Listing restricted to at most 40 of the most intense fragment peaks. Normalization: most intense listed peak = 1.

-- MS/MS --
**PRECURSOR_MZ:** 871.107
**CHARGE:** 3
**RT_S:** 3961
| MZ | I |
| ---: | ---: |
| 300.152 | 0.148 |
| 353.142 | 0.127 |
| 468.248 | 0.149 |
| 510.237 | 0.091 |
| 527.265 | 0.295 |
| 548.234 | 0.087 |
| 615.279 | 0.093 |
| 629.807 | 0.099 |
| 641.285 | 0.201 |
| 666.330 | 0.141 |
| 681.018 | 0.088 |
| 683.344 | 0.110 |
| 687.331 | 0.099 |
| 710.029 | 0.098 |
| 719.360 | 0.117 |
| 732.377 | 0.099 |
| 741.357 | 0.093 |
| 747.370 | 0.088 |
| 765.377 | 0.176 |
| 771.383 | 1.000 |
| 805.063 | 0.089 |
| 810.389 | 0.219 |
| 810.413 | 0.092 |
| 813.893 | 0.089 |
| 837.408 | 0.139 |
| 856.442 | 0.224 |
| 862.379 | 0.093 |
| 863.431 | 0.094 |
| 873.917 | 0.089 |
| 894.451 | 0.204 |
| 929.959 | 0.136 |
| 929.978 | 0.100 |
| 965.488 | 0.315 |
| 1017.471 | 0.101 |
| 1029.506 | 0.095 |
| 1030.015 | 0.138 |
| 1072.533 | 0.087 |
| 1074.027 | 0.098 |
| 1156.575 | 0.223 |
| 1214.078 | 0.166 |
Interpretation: ALDPASQAALQTSVELC[Carbamidomethyl]C[Carbamidomethyl]GTHLLR
Confidence: fairly high, 90%
Next best: none
Chemical formula: C109H183N33O37S2
Theoretical neutral mass: 2610.2894 Da
Cleavages seen: 7 of 23
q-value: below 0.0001
Protein's organism: Homo sapiens
Peptide ends: one end was not made by the enzyme
Peak labels: 300.15: b3+; 468.25: b5+; 629.81: y10++; 683.34: b7+; 771.38: y21+++; 837.41: y14++; 856.44: y7+; 1072.53: y19++; 1156.58: y21++; 1214.08: y22++

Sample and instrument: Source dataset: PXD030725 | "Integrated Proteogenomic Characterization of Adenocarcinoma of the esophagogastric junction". The material is from Homo sapiens. Experimental condition: material: esophagogastric junction tissue. Proteins were digested with trypsin. Acquired on autoflex.